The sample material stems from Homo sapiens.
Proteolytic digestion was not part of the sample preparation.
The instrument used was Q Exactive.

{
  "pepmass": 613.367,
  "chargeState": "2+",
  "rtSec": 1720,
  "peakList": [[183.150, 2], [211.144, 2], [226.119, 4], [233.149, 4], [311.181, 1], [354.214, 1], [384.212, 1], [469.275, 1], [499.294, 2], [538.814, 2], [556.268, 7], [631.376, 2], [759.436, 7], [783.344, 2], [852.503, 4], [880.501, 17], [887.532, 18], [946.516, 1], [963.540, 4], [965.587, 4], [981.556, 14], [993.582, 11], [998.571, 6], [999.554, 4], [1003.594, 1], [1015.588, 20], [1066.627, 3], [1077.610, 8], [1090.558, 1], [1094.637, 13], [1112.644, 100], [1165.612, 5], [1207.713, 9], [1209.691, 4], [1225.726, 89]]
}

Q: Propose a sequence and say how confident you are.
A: IPQKQREITL, 99%

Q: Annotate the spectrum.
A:
y9: 1112.64
precursor: 1225.73
y8: 1015.59
y7: 887.53
b7: 880.50
b9: 1094.64
b8: 993.58
b9-NH3: 1077.61
y6: 759.44
y8-NH3: 998.57
PQ internal: 226.12
y2: 233.15
a8: 965.59
a7: 852.50
a2: 183.15
b2: 211.14
y5: 631.38
b9-H2O²⁺: 538.81
y8-H2O²⁺: 499.29
PQK internal: 354.21